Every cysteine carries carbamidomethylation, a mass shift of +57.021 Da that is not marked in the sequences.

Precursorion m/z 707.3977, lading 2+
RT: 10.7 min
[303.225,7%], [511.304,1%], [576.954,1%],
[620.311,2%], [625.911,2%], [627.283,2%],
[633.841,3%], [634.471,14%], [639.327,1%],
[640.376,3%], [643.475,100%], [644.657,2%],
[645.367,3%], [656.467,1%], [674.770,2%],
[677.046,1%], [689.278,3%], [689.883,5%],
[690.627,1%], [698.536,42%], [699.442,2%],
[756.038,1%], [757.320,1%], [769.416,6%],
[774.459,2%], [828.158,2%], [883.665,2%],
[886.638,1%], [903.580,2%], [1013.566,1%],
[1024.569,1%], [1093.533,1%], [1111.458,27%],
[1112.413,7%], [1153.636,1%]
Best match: LIQREENLDRK (0.90)
Chemical formula: C59H104N20O20
Mass error: +5.1 ppm
Bonds covered: 3 of 10
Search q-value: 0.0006
From protein: Ribonuclease Y (rny, A0A2T5ILG4)
Protein positions: 90-100
What each peak is:
- y2, 303.225
- y5, 645.367
- b5, 640.376
- b6, 769.416
- b9-H2O, 1093.533

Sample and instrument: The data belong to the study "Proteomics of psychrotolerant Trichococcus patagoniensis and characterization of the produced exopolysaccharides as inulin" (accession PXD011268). Sample: Trichococcus patagoniensis. Sample details: strain: DSM 18806T; material: cells; treatment: growth at 0 °C; extract: French press lysate, in-gel tryptic digest; fraction: gel slice b. Proteins were proteolysed with trypsin. The peptide ions were fragmented by CID; the mass spectrometer was LTQ Orbitrap.